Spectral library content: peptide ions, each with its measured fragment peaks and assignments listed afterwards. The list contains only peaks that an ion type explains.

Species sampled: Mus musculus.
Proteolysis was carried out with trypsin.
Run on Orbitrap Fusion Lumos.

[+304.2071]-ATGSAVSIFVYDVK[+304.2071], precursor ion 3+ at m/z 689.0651
451.319	999 y1
860.478	921 b7-H2O
692.389	690 b5
120.080	515 F immonium
878.489	419 b7
136.075	342 Y immonium
305.214	317 intact tag
791.458	300 b6
376.251	272 b1
828.477	258 y4
550.387	239 y2
621.352	215 b4
665.412	202 y3
674.379	163 b5-H2O
973.563	129 b8-H2O
603.341	98 b4-H2O
201.123	86 internal SI
523.287	70 internal IFVY
516.309	70 b3-H2O
927.545	68 y5
991.574	61 b8
P(correct): 99%

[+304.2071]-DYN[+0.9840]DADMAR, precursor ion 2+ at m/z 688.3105
175.119	999 y1
377.196	778 y3
563.259	514 y5
305.214	503 intact tag
678.286	485 y6
956.373	339 y8
136.075	224 Y immonium
420.240	218 b1
158.092	173 y1-NH3
999.419	171 b6
813.355	155 b4
229.129	126 y2-NH3
793.315	92 y7
112.087	89 R-NH3 immonium
698.329	81 b3
302.097	74 internal N[+0.9840]DA
P(correct): 99%

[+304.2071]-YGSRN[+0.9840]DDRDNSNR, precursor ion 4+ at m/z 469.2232
876.390	999 y7
175.118	499 y1
381.185	434 y6++
136.075	354 Y immonium
695.289	346 y12-NH3++
496.212	321 y8++
305.214	215 intact tag
158.092	178 y1-NH3
605.261	158 y5
490.236	157 y4
553.725	154 y9++
430.186	131 y7-NH3++
372.672	124 y6-NH3++
499.744	116 b6++
272.134	112 y2-NH3
112.087	100 R-NH3 immonium
442.232	96 b5++
487.702	92 y8-NH3++
376.193	86 y3
157.108	80 y1-H2O
P(correct): 99%

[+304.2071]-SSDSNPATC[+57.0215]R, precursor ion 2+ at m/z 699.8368
805.361	999 y7
175.118	481 y1
795.379	418 b5
604.286	297 y5
587.260	233 y5-NH3
594.304	198 b3
158.092	113 y1-NH3
270.144	102 internal PAT
318.122	100 y2-NH3
419.170	97 y3-NH3
305.214	90 intact tag
681.336	80 b4
335.149	79 y2
392.245	59 b1
767.382	55 a5
777.368	54 b5-H2O
718.330	54 y6
479.276	52 b2
507.233	51 y4
1046.504	50 b8-H2O
1007.414	50 y9
436.197	48 y3
430.175	46 internal PATC[+57.0215]
P(correct): 99%